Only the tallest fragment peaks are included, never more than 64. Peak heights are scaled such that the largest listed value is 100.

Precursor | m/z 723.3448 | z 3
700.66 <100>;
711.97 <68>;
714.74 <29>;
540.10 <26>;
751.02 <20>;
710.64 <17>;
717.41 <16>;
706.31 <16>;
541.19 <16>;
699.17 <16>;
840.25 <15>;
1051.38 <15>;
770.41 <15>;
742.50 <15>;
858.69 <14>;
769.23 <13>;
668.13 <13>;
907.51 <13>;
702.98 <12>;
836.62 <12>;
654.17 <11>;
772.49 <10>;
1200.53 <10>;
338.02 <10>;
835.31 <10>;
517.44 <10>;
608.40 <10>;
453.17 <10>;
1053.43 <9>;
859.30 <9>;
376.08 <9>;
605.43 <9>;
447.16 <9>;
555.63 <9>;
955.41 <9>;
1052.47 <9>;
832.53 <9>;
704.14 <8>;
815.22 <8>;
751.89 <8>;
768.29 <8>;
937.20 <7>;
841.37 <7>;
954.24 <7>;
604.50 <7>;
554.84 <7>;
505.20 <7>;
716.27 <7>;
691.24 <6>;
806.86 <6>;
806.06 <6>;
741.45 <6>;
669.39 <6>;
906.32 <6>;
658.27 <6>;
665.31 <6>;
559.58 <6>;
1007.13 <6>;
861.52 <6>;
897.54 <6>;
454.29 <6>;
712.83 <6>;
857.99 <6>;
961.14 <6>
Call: [TMT6plex]-FVEVMSEYNATQSDYR (confident, 99%)
Mods: a TMT 6/10/11-plex tag on the N-terminus
Chemical formula: C92[13C]4H143N22[15N]O32S
Calculated monoisotopic mass: 2167.0095 Da
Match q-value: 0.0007
Residues whose order the peaks leave open: F1-M5, S6-E7, Y15-R16
Fragment ions: 338.02 (y2), 453.17 (y3), 540.10 (y4), 559.58 (y9^2+), 658.27 (y11-H2O^2+), 668.13 (y5), 691.24 (b10-H2O^2+), 700.66 (b10^2+), 717.41 (precursor-H2O^3+), 751.02 (b11^2+), 769.23 (y6), 815.22 (b12^2+), 835.31 (b5), 840.25 (y7), 841.37 (y7 13C), 954.24 (y8), 1051.38 (b7), 1052.47 (b7 13C)

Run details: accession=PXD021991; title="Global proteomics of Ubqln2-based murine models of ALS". The study's record names Homo sapiens and Mus musculus. Recorded for this sample: material: hippocampus; tmt channels: Ubqln2 knockout and wild type littermates mixed; method: TMT10-plex SPS-MS3, Orbitrap Fusion; fraction: 7. The digesting enzyme was trypsin. Fragment ions were generated by CID. Fragment m/z values are accurate only to about 0.5.